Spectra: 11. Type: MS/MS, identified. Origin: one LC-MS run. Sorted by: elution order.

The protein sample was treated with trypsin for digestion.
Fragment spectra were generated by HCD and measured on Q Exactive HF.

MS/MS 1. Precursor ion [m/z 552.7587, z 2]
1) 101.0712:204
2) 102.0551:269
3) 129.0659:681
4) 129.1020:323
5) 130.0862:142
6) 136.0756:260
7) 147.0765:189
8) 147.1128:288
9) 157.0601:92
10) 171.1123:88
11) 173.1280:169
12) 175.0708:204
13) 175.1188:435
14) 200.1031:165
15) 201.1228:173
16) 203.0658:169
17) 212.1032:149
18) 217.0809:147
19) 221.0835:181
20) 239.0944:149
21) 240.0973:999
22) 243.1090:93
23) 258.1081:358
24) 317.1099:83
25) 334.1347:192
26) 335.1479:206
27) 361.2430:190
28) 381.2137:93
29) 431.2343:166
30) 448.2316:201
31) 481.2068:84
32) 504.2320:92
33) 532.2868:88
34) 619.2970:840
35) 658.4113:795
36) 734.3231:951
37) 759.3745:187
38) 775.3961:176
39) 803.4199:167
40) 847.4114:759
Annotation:
  175.1188 y1 +R
  335.1479 y2 +C(cam)
  448.2316 y3 +L
  619.2970 y5 +GN
  734.3231 y6 +D
  847.4114 y7 +L
  258.1081 b2 +EQ
  240.0973 b2-H2O
  102.0551 a1
  101.0712 Imm-Q
Putative IDs:
* EQLDGNLC(cam)R: 99%
Modified residues: carbamidomethylation on C8
Monoisotopic mass: 1103.5030 Da

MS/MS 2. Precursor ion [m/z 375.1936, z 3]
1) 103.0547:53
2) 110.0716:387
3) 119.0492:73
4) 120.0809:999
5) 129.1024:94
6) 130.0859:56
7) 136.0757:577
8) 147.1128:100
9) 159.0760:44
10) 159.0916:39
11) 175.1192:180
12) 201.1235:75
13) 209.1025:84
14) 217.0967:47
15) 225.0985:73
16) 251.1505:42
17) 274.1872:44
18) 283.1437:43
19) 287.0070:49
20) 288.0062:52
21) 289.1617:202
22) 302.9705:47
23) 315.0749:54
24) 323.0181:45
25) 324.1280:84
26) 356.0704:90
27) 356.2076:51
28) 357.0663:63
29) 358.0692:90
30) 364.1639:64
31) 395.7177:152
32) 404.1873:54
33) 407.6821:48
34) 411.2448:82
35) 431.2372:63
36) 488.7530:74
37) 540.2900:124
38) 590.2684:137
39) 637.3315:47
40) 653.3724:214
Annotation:
  175.1192 y1 +R
  274.1872 y2 +V
  411.2448 y3 +H
  540.2900 y4 +E
  653.3724 y5 +L
  395.7177 y6^2 +H
  431.2372 y7^2 +A
  488.7530 y8^2 +D
  209.1025 internal AH
  251.1505 internal HL
  324.1280 internal DAH
  110.0716 Imm-H
  120.0809 Imm-F
Putative IDs:
* FDAHLEHVR: 99%
Modified residues: none
Monoisotopic mass: 1122.5570 Da

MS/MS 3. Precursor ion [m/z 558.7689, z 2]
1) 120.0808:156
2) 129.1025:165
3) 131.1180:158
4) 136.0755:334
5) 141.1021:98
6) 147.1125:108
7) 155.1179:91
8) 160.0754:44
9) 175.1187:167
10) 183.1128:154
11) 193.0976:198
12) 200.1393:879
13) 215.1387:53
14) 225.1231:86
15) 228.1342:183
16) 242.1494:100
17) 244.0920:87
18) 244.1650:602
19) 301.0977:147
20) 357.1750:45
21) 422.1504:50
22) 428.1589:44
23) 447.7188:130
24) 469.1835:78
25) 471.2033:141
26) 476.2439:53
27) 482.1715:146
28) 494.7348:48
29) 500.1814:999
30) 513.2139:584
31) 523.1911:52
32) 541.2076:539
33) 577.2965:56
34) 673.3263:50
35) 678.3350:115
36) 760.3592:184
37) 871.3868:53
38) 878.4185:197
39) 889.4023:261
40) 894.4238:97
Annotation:
  147.1125 y1 +K
  244.1650 y2 +P
  673.3263 y5 +WQD
  760.3592 y6 +S
  889.4023 y7 +E
  228.1342 b2 +NI
  357.1750 b3 +E
  129.1025 y1-H2O
  871.3868 y7-H2O
  200.1393 a2
Putative IDs:
* NIESWQDPK: 99%
Modified residues: none
Monoisotopic mass: 1115.5247 Da

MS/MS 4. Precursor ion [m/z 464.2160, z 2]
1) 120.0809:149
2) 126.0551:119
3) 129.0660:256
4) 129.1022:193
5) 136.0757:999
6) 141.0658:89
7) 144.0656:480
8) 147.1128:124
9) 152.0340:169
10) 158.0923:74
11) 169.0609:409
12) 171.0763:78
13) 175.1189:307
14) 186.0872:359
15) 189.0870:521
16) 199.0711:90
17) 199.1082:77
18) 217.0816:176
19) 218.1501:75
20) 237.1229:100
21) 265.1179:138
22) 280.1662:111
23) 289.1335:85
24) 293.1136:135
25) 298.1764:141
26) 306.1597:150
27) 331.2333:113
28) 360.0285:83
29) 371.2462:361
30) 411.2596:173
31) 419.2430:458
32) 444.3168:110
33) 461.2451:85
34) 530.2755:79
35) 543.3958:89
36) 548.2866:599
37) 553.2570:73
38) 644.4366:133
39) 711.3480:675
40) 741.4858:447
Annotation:
  175.1189 y1 +R
  306.1597 y2 +M
  419.2430 y3 +I
  548.2866 y4 +E
  711.3480 y5 +Y
  217.0816 b2 +DT
  158.0923 y1-NH3
  289.1335 y2-NH3
  530.2755 y4-H2O
  199.0711 b2-H2O
  189.0870 a2
  237.1229 internal TY-CO
  265.1179 internal TY
  293.1136 internal YE
  136.0757 Imm-Y
Putative IDs:
* DTYEIMR: 99%
Modified residues: none
Monoisotopic mass: 926.4168 Da
Probably mixed in: GQPTVILAK (2+, m/z 463.79): y1 147.1128, b2 186.0872, y2 218.1501, y3 331.2333, y4 444.3168, y6 644.4366, y7 741.4858

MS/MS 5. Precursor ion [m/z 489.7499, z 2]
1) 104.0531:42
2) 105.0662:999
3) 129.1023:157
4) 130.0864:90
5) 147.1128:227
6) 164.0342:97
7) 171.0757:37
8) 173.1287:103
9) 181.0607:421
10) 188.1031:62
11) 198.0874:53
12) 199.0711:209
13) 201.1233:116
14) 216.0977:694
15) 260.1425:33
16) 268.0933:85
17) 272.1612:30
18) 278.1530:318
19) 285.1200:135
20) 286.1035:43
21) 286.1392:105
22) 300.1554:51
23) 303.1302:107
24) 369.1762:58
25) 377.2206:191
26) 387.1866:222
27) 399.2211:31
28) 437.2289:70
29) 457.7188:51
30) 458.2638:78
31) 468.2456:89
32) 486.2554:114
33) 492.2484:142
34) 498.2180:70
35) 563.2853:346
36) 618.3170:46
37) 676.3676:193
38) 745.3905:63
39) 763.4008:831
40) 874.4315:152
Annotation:
  147.1128 y1 +K
  278.1530 y2 +M
  377.2206 y3 +V
  492.2484 y4 +D
  563.2853 y5 +A
  676.3676 y6 +I
  763.4008 y7 +S
  216.0977 b2 +SQ
  303.1302 b3 +S
  129.1023 y1-H2O
  130.0864 y1-NH3
  260.1425 y2-H2O
  745.3905 y7-H2O
  874.4315 y8-NH3
  437.2289 y8-H2O^2
  198.0874 b2-H2O
  199.0711 b2-NH3
  285.1200 b3-H2O
  286.1035 b3-NH3
  188.1031 a2
  173.1287 internal SI-CO
  201.1233 internal SI
  272.1612 internal SIA
  286.1392 internal ADV
  300.1554 internal IAD
  387.1866 internal SIAD
  399.2211 internal IADV
  104.0531 Imm-M
Putative IDs:
* SQSIADVMK: 99%
Modified residues: none
Monoisotopic mass: 977.4852 Da

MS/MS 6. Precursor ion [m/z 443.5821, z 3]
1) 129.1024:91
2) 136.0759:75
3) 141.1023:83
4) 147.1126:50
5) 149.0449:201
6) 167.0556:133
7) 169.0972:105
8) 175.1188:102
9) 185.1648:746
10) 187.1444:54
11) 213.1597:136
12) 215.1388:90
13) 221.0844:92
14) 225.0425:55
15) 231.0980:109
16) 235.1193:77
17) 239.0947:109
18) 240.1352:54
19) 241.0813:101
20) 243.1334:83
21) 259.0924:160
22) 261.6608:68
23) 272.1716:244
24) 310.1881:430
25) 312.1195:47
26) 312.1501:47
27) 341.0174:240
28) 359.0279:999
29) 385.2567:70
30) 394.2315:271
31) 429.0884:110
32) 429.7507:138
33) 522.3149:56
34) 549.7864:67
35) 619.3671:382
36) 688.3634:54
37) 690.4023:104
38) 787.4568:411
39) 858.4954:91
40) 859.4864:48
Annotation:
  175.1188 y1 +R
  272.1716 y2 +P
  385.2567 y3 +I
  522.3149 y4 +H
  261.6608 y4^2
  619.3671 y5 +P
  310.1881 y5^2
  690.4023 y6 +A
  787.4568 y7 +P
  394.2315 y7^2
  858.4954 y8 +A
  429.7507 y8^2
  213.1597 b2 +VI
  549.7864 y10-H2O^2
  185.1648 a2
  141.1023 internal AP-CO
  169.0972 internal AP
  215.1388 internal IE-CO
  231.0980 internal EE-CO
  235.1193 internal PH
  240.1352 internal APA
  241.0813 internal EE-H2O
  243.1334 internal IE
  259.0924 internal EE
Putative IDs:
* VIEEAPAPHIPR: 99%
Modified residues: none
Monoisotopic mass: 1327.7248 Da

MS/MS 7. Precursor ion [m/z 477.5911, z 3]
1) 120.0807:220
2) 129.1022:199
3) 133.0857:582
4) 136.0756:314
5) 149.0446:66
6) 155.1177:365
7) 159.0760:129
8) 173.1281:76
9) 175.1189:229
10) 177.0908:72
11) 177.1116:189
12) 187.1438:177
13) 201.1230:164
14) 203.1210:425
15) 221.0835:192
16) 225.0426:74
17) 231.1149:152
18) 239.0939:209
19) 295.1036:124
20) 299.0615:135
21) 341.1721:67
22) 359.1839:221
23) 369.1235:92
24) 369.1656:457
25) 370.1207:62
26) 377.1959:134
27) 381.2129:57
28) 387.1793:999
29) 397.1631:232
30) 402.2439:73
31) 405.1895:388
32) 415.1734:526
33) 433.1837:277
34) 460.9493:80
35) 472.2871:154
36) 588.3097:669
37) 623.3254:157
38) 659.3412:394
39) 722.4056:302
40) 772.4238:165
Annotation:
  175.1189 y1 +R
  402.2439 y3 +LN
  588.3097 y5 +GE
  159.0760 b2 +AS
  659.3412 b7
  772.4238 b8 +L
Putative IDs:
* ASTTVAQLAGELNR: 90%
Modified residues: none
Monoisotopic mass: 1429.7525 Da

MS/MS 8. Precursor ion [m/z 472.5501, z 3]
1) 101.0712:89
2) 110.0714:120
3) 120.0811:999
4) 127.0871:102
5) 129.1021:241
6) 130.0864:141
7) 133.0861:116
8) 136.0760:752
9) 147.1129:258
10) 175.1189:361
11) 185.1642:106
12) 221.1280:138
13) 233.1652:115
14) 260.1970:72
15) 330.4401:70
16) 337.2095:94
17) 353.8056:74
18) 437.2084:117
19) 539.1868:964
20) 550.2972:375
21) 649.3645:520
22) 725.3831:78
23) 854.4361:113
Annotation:
  175.1189 y1 +R
  437.2084 y3 +FD
  550.2972 y4 +L
  649.3645 y5 +V
  539.1868 b5
  110.0714 Imm-H
  120.0811 Imm-F
Putative IDs:
* DHDGNPMVLFDR: 90%
Modified residues: none
Monoisotopic mass: 1414.6299 Da

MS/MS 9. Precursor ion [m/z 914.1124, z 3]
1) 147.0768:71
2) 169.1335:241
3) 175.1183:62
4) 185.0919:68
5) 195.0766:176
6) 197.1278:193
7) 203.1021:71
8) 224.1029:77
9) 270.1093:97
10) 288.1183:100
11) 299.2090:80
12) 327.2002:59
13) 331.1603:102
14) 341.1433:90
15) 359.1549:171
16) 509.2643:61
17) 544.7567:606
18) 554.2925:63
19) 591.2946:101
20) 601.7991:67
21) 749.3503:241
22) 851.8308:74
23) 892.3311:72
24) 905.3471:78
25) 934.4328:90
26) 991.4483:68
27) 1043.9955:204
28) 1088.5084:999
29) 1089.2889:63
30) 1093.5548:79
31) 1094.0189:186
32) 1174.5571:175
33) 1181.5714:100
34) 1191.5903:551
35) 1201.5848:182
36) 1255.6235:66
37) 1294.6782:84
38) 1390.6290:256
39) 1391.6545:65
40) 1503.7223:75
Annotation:
  175.1183 y1 +R
  749.3503 y8
  934.4328 y10 +GQ
  991.4483 y11 +G
  544.7567 y12^2 +P
  1201.5848 y13 +L
  1043.9955 y21^2
  1191.5903 y24^2 +PVV
  1255.6235 y26^2 +GA
  288.1183 b3 +ETG
  359.1549 b4 +A
  270.1093 b3-H2O
  341.1433 b4-H2O
  203.1021 a2
  331.1603 a4
  169.1335 internal PV-CO
  197.1278 internal PV
Putative IDs:
* ETGAPVVFDATHSVQLPGGQGTSSGGQR: 90%
Modified residues: none
Monoisotopic mass: 2739.3212 Da

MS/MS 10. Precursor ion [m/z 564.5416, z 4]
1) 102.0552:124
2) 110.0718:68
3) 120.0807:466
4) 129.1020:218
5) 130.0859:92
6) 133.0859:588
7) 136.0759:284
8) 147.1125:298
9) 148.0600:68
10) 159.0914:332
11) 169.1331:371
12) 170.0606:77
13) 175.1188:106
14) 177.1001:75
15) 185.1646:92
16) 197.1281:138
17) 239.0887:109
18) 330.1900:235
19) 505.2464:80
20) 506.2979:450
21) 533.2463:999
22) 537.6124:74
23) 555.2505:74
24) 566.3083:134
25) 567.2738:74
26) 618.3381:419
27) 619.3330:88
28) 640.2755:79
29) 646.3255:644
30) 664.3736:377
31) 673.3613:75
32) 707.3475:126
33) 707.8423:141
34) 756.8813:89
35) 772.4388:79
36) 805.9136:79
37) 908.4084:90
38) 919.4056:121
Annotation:
  147.1125 y1 +K
  506.2979 y4 +PYV
  707.3475 y12^2
  756.8813 y13^2 +V
  533.2463 b4
  646.3255 b5 +I
  129.1020 y1-H2O
  130.0859 y1-NH3
  505.2464 a4
  169.1331 internal PV-CO
  197.1281 internal PV
  102.0552 Imm-E
  110.0718 Imm-H
  120.0807 Imm-F
  136.0759 Imm-Y
Putative IDs:
* DRFNIPVADDQLEHVPYVK: 90%
Modified residues: none
Monoisotopic mass: 2254.1382 Da

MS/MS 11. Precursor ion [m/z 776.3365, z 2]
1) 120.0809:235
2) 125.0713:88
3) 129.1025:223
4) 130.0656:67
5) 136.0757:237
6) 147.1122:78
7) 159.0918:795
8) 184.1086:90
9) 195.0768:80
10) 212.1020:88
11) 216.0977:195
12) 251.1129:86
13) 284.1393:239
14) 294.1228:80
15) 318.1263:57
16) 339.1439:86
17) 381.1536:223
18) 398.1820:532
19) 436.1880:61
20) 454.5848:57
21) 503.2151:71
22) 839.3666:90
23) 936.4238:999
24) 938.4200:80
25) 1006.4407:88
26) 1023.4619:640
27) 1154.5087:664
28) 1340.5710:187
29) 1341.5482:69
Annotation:
  839.3666 y6
  936.4238 y7 +P
  1023.4619 y8 +S
  1154.5087 y9 +M
  1340.5710 y10 +W
  212.1020 b2 +NP
  398.1820 b3 +W
  1006.4407 y8-NH3
  195.0768 b2-NH3
  381.1536 b3-NH3
  184.1086 a2
  284.1393 internal PW
  318.1263 internal WM
  503.2151 internal PFEE
  120.0809 Imm-F
  159.0918 Imm-W
Putative IDs:
* NPWMSPFEEMQR: 90%
Modified residues: none
Monoisotopic mass: 1550.6646 Da